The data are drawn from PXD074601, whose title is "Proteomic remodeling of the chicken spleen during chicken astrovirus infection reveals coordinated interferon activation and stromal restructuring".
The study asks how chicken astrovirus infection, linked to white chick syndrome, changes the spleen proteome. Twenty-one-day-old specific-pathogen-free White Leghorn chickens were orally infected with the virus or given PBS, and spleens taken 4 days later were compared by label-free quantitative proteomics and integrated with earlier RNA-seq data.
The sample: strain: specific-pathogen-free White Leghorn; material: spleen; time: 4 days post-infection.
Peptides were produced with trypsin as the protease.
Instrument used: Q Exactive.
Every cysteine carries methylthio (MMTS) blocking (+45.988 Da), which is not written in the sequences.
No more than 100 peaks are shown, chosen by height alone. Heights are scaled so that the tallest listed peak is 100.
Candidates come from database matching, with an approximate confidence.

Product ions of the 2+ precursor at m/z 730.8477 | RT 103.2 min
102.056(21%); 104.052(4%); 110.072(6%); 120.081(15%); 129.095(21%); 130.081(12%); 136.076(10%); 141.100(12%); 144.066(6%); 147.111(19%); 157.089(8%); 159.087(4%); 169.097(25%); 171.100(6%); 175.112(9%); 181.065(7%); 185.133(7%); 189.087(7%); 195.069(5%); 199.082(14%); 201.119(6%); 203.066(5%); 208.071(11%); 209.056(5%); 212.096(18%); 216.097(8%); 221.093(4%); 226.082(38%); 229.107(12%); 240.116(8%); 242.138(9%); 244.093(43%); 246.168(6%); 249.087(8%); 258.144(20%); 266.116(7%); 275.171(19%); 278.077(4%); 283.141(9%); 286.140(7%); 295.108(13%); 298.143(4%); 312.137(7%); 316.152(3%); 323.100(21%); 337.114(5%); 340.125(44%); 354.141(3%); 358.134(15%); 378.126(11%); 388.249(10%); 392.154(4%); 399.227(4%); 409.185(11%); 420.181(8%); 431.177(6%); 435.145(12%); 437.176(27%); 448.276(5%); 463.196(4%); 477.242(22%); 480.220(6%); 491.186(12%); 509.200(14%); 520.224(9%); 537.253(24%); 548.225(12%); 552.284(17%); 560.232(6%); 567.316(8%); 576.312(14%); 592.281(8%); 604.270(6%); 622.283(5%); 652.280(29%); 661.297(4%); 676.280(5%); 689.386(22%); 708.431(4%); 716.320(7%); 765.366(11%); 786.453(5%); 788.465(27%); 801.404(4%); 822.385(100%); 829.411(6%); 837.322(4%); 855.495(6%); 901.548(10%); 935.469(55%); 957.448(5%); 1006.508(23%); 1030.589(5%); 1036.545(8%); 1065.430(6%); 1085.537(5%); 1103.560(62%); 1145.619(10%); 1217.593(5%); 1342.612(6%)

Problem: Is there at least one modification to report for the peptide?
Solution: No, none to report.

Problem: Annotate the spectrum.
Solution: a1 at 102.056, y1 at 147.111, internal PA at 169.097, a2 at 216.097, b2-H2O at 226.082, b2 at 244.093, y2-NH3 at 258.144, y2 at 275.171, internal NPA at 283.141, internal GID at 286.140, b3-H2O at 340.125, b3 at 358.134, internal LGID at 399.227, b4-H2O at 437.176, b5-NH3 at 509.200, y4-NH3 at 520.224, y4 at 537.253, y10^2+ at 552.284, internal PALGID at 567.316, b6-NH3 at 622.283, y5 at 652.280, y6 at 765.366, y7 at 822.385, y8 at 935.469, y9 at 1006.508, y10 at 1103.560, y11 at 1217.593

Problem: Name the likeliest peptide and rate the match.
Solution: ENNPALGIDCLQK (99%)